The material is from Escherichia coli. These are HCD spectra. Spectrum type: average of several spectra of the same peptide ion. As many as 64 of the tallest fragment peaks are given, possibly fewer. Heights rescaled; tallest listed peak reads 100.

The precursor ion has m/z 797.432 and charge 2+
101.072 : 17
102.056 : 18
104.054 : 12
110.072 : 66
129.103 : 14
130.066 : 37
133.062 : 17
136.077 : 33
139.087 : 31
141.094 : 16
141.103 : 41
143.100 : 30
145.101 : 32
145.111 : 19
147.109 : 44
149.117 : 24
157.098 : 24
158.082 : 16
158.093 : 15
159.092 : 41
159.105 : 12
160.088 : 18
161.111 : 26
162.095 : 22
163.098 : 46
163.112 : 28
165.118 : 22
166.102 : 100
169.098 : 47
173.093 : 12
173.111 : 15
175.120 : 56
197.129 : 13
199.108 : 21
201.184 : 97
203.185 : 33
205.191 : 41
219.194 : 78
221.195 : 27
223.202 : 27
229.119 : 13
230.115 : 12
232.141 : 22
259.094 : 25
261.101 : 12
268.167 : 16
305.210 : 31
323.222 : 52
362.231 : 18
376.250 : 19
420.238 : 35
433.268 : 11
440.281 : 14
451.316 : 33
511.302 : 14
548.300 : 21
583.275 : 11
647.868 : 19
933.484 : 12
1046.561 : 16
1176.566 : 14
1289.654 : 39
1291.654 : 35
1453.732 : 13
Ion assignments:
y1 +R 175.12
y2 +G 232.14
y9 933.48
y10 +L 1046.56
b1 +(itraq8)-G 362.23
b2 +A 433.27
b3 +D 548.30
y1-NH3 158.09
imm E 102.06
imm M 104.05
intact tag 305.21
Suggested sequence: (itraq8)-GADLVVTAMAEGR
Assignment confidence: 0.90
Mods: an iTRAQ 8-plex tag on the N-terminus; Chemical formula: C60[13C]7H116N19[15N]O22S; Calculated monoisotopic mass: 1592.8499 Da; Source protein: Putative oxidoreductase AegA (aegA, P37127); Residues: 629-641